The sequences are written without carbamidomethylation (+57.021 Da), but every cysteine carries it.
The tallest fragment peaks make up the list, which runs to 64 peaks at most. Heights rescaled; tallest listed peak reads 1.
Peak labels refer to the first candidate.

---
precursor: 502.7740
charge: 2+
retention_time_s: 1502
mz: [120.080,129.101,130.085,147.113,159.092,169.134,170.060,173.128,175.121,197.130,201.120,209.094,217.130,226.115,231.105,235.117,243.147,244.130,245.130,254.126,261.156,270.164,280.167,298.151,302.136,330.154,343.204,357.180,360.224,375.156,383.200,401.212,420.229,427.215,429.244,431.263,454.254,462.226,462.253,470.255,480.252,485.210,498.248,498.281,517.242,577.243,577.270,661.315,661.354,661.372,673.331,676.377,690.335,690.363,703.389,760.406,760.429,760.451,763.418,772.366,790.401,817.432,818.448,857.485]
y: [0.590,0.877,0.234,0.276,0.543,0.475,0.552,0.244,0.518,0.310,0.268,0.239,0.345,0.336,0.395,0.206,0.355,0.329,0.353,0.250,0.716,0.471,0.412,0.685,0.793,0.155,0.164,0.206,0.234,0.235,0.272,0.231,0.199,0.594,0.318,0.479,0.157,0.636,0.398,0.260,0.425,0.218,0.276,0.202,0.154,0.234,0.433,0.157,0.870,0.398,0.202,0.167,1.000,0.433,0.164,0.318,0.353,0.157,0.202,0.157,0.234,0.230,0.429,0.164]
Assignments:
y1-H2O 129.101
y6 661.354
internal-TEA 302.136
y2 261.156
imm. F 120.080
y4 431.263
y2-H2O 243.147
b2 245.130
y7 760.429
y2-NH3 244.130
y8++ 429.244
y1 147.113
y1-NH3 130.085
y3 360.224
y3-NH3 343.204
y8 857.485
Interpretation: FPVTEAVNK
Probability correct: 99%
Other candidates: none close
Precursor error: -0.4 ppm
Share of listed intensity explained: 31%
Protein's organism: Mus musculus
Observed mass: 1003.533 Da

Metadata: The sample derives from Mus musculus. The study seeks interaction partners of the testis serine protease PRSS37. GFP immunoprecipitations from testis lysates of PRSS37-EGFP knock-in heterozygous mice (three) were compared with those from pAcr-EGFP transgenic mice (three), which served as negative controls for nonspecific binding to anti-GFP beads. Sample details: material: testis; genotype: PRSS37-EGFP knock-in heterozygous; extract: anti-GFP immunoprecipitation. Enzyme used for proteolysis: trypsin. The mass spectrometer used for acquisition was TripleTOF 5600.